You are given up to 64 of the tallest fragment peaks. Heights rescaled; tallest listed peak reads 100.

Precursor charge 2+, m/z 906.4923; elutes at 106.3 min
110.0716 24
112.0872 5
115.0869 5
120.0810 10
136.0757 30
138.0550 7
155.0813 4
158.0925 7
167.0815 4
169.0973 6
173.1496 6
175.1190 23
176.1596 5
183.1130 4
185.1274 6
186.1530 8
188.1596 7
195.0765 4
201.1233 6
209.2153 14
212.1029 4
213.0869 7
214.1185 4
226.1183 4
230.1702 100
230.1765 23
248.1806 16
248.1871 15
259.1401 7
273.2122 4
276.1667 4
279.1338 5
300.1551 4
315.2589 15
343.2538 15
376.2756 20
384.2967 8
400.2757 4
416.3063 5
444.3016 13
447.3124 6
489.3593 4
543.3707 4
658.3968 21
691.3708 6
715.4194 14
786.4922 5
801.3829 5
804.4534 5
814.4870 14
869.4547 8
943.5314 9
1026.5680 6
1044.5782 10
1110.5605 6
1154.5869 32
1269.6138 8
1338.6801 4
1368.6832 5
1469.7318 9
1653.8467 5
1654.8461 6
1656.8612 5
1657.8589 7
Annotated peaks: imm(R-NH3) at 112.0872, imm(Y) at 136.0757, y1-NH3 at 158.0925, y1 at 175.1190, tag ion at 230.1702, y2-NH3 at 259.1401, y2 at 276.1667, a1 at 315.2589, b1 at 343.2538, a2 at 416.3063, b2 at 444.3016, b3 at 543.3707, b4 at 658.3968, b5 at 715.4194, a6 at 786.4922, b6 at 814.4870, y7 at 869.4547, b7 at 943.5314, b8-H2O at 1026.5680, b8 at 1044.5782, y10 at 1154.5869, y11 at 1269.6138, b10 at 1338.6801, y12 at 1368.6832, y13 at 1469.7318
Likeliest peptide: [+229.1629]-LTVDGVETYMVVTR [0.99]
Mass error: -0.1 ppm
Share of listed intensity explained: 56%
Cleavages seen: 11 of 13
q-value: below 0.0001
Protein match: Phosphatidylinositol 5-phosphate 4-kinase type-2 beta (PIP4K2B, P78356)
Position in protein: 189-202

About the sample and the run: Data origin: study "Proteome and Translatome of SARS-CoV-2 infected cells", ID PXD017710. The origin of the sample is Homo sapiens. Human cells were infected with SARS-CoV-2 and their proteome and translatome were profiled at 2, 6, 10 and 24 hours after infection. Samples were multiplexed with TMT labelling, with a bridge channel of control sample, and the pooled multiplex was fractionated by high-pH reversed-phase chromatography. The sample: run type: fraction series; material: cells; fraction: 4. Digestion enzyme: trypsin. The peptide ions were fragmented by HCD; the mass spectrometer was Q Exactive HF.